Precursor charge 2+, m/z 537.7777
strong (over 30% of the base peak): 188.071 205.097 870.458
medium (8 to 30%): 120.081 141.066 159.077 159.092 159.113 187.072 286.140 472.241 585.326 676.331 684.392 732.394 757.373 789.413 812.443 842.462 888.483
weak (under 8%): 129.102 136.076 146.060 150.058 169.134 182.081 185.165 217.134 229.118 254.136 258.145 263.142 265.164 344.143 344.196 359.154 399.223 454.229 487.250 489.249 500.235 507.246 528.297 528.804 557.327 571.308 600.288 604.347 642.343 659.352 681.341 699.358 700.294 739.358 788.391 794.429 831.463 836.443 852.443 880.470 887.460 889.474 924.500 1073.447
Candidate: GEVIKDDIW
Probability correct: 0.99
PTMs: none
Theoretical neutral mass: 1073.5393 Da
Measured neutral mass: 1073.541 Da
Labelled peaks: 870.458 [b8], 205.097 [y1], 757.373 [b7], 789.413 [y6], 472.241 [internal IKDD], 676.331 [y5], 888.483 [y7], 159.077 [a2], 159.092 [immonium W], 187.072 [b2], 286.140 [b3], 842.462 [a8], 852.443 [b8-H2O], 399.223 [b4], 258.145 [a3], 642.343 [b6], 344.143 [internal DDI], 739.358 [b7-H2O], 359.154 [internal KDD]

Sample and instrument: Organism of origin: Homo sapiens. The sample: material: primary tumor tissue (sigmoid colon); clinical group: colon adenocarcinoma; extract: HLA class I peptides (W6/32 immunoprecipitation). The peptides were analyzed without enzymatic digestion. Analysis was carried out on Orbitrap Ascend.